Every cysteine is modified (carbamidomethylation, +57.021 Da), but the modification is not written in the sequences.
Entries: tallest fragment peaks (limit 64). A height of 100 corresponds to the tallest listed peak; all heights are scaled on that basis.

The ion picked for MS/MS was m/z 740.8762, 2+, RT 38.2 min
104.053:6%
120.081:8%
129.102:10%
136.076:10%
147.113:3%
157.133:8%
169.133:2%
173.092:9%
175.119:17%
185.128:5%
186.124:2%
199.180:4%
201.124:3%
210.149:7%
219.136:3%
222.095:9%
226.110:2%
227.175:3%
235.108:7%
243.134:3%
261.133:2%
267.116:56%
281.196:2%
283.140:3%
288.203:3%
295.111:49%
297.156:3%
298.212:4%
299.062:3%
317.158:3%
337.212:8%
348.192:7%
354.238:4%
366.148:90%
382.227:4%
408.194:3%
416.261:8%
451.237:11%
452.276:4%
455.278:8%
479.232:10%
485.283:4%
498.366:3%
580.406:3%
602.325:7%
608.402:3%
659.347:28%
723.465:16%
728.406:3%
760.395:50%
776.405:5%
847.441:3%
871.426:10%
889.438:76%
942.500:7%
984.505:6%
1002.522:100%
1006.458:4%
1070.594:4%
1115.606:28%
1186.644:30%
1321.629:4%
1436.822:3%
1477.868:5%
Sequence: MYAIIETGGEQLR
Confidence: firm
Lower-ranked matches: none close
Molecular formula: C64H105N17O21S
Error: -0.9 ppm
Intensity explained: 78%
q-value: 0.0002
Source protein: Large ribosomal subunit protein bL21c (rpl21, Q6YXQ5)
Residues: 1-13
What each peak is:
1002.522: y9
366.148: b3
889.438: y8
267.116: a2
760.395: y7
295.111: b2
1186.644: y11
659.347: y6
1115.606: y10
175.119: y1
451.237: a4
136.076: immonium Y
479.232: b4
871.426: y8-H2O
157.133: int. AI-CO
416.261: y3
602.325: y5
348.192: int. YAI
235.108: int. YA
104.053: immonium M
984.505: y9-H2O
185.128: int. AI
298.212: int. AII
199.180: int. II-CO
227.175: int. II
243.134: int. IE
288.203: y2

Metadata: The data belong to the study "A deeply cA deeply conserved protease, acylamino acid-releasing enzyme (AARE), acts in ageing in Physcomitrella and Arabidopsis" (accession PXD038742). Experimental condition: organism: Physcomitrella patens. Proteolysis: trypsin. MS instrument: Q Exactive.